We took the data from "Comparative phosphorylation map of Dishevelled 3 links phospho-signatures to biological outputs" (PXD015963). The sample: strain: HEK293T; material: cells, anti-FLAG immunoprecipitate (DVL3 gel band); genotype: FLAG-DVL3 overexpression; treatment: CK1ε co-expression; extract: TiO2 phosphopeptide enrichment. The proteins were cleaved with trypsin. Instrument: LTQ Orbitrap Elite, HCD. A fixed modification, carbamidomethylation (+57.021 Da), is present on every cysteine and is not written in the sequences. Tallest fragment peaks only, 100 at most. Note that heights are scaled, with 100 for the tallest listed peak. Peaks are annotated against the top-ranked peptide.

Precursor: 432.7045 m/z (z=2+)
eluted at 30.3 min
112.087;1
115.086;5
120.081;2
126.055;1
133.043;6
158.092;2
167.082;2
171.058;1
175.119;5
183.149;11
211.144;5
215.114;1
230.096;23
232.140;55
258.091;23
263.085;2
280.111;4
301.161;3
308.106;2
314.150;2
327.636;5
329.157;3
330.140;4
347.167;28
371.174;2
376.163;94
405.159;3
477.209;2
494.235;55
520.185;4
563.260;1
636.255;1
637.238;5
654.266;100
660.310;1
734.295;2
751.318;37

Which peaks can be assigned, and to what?
R-17 immonium (112.087); F immonium (120.081); C(cam) immonium (133.043); y1-17 (158.092); y1 (175.119); a2 (183.149); b2 (211.144); y2-17 (215.114); PC-28 internal (230.096); y2 (232.140); PC internal (258.091); CF-28 internal (280.111); CF internal (308.106); y5(2+) (327.636); y3-18 (329.157); y3-17 (330.140); y3 (347.167); b3 (371.174); y6(2+) (376.163); PCF internal (405.159); y4-17 (477.209); y4 (494.235); PCFN(deam) internal (520.185); y5-17 (637.238); y5 (654.266); y6-17 (734.295); y6 (751.318)

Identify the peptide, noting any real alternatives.
LPCFN(deam)GR (prob. 99%)

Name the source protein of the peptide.
Segment polarity protein dishevelled homolog DVL-3 (DVL3, Q92997), residues 67 to 73; number of other genes with the same peptide: 3.